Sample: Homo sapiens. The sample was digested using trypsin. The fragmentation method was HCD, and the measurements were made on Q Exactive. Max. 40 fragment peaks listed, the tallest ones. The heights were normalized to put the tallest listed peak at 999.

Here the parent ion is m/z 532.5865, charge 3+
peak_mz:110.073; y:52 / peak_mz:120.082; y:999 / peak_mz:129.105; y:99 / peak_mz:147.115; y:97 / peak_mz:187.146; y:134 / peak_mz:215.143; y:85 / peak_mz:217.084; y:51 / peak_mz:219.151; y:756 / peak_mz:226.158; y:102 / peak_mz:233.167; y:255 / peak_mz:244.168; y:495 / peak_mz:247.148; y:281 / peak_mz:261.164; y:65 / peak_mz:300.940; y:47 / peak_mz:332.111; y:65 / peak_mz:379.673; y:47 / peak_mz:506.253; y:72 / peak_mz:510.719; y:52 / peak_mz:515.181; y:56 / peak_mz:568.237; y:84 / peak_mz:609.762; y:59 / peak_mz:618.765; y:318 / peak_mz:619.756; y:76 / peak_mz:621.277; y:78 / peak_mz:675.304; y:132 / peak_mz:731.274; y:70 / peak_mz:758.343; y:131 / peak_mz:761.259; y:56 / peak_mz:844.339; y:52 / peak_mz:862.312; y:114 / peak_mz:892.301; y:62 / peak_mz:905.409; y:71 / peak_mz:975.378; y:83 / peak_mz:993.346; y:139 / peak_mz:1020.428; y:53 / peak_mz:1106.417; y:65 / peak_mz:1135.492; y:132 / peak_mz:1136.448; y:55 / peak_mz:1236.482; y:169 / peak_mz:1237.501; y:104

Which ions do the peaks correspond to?
y1 at 147.12 | y2 at 244.17 | y4 at 506.25 | y5 at 621.28 | y6 at 758.34 | y6 2+ at 379.67 | y7 at 905.41 | y8 at 1020.43 | y8 2+ at 510.72 | y9 2+ at 568.24 | y10 2+ at 618.77 | y11 2+ at 675.30 | b2 at 247.15 | y1-H2O at 129.11 | y2-H2O at 226.16 | y10-H2O 2+ at 609.76 | a2 at 219.15 | int. IT-CO at 187.15 | int. IT at 215.14 | int. TD at 217.08 | int. FI-CO at 233.17 | int. FI at 261.16 | int. TDD at 332.11 | int. HDMM at 515.18 | imm H at 110.07 | imm F at 120.08

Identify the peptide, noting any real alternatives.
1. VFITDDFHDMMPK	firm, 99%

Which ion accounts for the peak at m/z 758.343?
That's y6 at m/z 758.343, in other words the last 6 residues (HDMMPK), charge 1+.

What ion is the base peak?
m/z: 120.082 | Ion: imm F | Description: the immonium ion of phenylalanine